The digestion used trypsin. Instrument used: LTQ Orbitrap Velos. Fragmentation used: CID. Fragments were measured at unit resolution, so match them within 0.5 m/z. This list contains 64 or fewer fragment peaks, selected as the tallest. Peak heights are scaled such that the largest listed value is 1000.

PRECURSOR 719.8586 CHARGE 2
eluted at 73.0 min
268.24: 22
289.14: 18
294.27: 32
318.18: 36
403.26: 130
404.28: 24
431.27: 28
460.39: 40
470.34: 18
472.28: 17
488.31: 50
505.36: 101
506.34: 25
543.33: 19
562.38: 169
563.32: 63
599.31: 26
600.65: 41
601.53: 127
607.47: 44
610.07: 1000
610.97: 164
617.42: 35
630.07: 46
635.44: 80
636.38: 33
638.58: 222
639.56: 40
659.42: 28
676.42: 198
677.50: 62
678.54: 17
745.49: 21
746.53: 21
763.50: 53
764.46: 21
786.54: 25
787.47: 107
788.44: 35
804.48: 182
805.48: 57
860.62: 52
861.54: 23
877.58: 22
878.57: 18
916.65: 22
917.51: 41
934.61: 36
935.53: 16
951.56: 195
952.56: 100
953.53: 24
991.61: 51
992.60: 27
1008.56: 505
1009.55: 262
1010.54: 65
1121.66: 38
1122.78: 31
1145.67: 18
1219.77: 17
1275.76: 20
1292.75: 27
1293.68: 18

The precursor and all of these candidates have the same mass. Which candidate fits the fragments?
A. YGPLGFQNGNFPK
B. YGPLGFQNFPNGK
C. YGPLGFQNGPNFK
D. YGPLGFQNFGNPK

Selected: C, YGPLGFQNGPNFK.

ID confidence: firm
Annotated peaks: y11²⁺ 610.07, y9 1008.56, y9 M+1 1009.55, y12²⁺ 638.58, y6 676.42, y8 951.56, y7 804.48, y5 562.38, y7-NH3 787.47, y4 505.36, y8 M+1 952.56, b6 635.44, y5 M+1 563.32, y6 M+1 677.50, y7 M+1 805.48, b7 763.50, b8-NH3 860.62, y9-NH3 991.61, a6 607.47, b9-NH3 917.51, a5 460.39, y10 1121.66, b3 318.18, y7-NH3 M+1 788.44, b6-H2O 617.42, b6 M+1 636.38, y2 294.27, y10 M+1 1122.78, y6-NH3 659.42, b4 431.27, b12 1292.75, y9-NH3 M+1 992.60, y4 M+1 506.34, y7-H2O 786.54, b8-NH3 M+1 861.54, b8 877.58, b9-H2O 916.65, b7-NH3 746.53, b7-H2O 745.49, b7 M+1 764.46, b5-H2O 470.34, b11 1145.67, b12 M+1 1293.68